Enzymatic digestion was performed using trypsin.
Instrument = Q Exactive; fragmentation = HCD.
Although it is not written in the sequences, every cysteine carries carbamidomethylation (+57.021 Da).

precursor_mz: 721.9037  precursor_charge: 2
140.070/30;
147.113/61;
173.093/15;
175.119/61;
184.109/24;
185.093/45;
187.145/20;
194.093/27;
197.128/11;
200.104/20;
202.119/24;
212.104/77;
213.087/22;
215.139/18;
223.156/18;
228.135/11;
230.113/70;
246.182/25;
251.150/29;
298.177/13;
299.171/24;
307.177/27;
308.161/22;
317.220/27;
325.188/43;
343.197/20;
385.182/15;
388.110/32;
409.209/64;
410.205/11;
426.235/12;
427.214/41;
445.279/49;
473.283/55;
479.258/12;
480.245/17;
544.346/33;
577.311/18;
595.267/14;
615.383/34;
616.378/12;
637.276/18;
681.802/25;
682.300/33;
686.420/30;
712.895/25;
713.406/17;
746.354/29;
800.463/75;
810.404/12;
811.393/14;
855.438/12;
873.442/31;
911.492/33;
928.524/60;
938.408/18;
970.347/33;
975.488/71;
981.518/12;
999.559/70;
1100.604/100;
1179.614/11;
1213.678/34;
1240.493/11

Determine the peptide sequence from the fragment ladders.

The uncharged mass of the precursor at m/z 721.9037 (2+) is 1441.793 Da.

y series, reading in from the C-terminus, initial value water plus a proton (19.018):
y1 147.113: +128.095 = K
y2 246.182: +99.069 = V
y3 317.220: +71.038 = A
y4 445.279: +128.059 = Q
y5 544.346: +99.067 = V
y6 615.383: +71.037 = A
y7 686.420: +71.037 = A
y8 800.463: +114.043 = N
y9 928.524: +128.061 = Q
y10 999.559: +71.035 = A
y11 1100.604: +101.045 = T
y12 1213.678: +113.074 = L/I
From the final y ion to the full peptide (MH+): 229.12 = a gap that may be Q + T (this step gives no order)

From the N-terminus, the b series, with one proton (1.007) as its origin:
b2 230.113: +229.106 = a gap that may be Q + T (this step gives no order)
b3 343.197: +113.084 = L/I

Putting the steps together: (229.106 Da)LTAQNAAVQAVK. This is not a full sequence. L = Leu or Ile.

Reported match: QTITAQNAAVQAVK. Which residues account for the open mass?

The gap of 229.106 is QT, calculated 229.106.
Calculated mass 1441.789 Da; observed 1441.793 Da.

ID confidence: near certain
Interpreted peaks:
147.113 → y1+
246.182 → y2+
317.220 → y3+
445.279 → y4+
544.346 → y5+
615.383 → y6+
686.420 → y7+
800.463 → y8+
928.524 → y9+
999.559 → y10+
1100.604 → y11+
1213.678 → y12+
230.113 → b2+
343.197 → b3+
911.492 → y9-NH3+
212.104 → b2-H2O+
213.087 → b2-NH3+
325.188 → b3-H2O+
426.235 → b4-H2O+
427.214 → b4-NH3+
810.404 → b8-H2O+
811.393 → b8-NH3+
1179.614 → b12-H2O+
202.119 → a2+
712.895 → prec-H2O++
173.093 → internal TA
187.145 → internal TI-CO
197.128 → internal TI-H2O
200.104 → internal AQ
215.139 → internal TI
228.135 → internal VQ
299.171 → internal AVQ
385.182 → internal AQNA